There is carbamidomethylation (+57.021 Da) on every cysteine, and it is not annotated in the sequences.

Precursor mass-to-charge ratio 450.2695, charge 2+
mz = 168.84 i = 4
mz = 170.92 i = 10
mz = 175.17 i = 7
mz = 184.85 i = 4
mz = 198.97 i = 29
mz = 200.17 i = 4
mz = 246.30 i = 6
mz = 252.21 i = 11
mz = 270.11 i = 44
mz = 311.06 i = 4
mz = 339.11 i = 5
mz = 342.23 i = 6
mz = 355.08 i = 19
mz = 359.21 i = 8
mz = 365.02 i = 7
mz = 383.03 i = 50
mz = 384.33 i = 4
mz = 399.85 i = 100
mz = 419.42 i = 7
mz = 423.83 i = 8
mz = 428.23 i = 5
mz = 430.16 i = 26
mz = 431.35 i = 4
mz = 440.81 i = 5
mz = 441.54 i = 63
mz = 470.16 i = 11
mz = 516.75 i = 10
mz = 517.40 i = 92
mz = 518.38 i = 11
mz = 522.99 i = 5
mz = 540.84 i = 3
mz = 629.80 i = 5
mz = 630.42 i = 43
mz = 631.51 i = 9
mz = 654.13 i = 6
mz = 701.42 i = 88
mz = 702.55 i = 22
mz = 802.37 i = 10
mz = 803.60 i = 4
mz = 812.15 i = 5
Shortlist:
#1 TPALSALAR 0.99
Modifications: none; Chemical formula: C39H70N12O12; Monoisotopic mass: 898.5236 Da; Error: +0.9 ppm; Bonds covered: 8 of 8; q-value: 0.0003; Protein: Sulfatase (Amuc_0451, B2UNH7); Measured neutral mass: 898.524 Da; Residues the ladder does not order: none
Fragment annotation: 175.17 is y1 +R; 246.30 is y2 +A; 359.21 is y3 +L; 430.16 is y4 +A; 517.40 is y5 +S; 630.42 is y6 +L; 701.42 is y7 +A; 399.85 is y8²⁺ +P; 198.97 is b2 +TP; 270.11 is b3 +A; 383.03 is b4 +L; 470.16 is b5 +S; 252.21 is b3-H2O; 170.92 is a2; 441.54 is precursor-H2O²⁺; 431.35 is y4 iso1; 518.38 is y5 iso1; 631.51 is y6 iso1; 702.55 is y7 iso1

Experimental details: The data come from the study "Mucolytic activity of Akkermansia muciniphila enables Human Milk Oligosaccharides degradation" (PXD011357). The sample is from Akkermansia muciniphila ATCC BAA-835. Sample conditions: strain: Muc T (ATCC BAA-835); material: cells; genotype: wild type; medium: basal medium with 0.5% purified mucin; time: 15 h. Digested with trypsin. Fragmentation by CID; spectra measured on LTQ Orbitrap. Fragment tolerance: 0.5 m/z.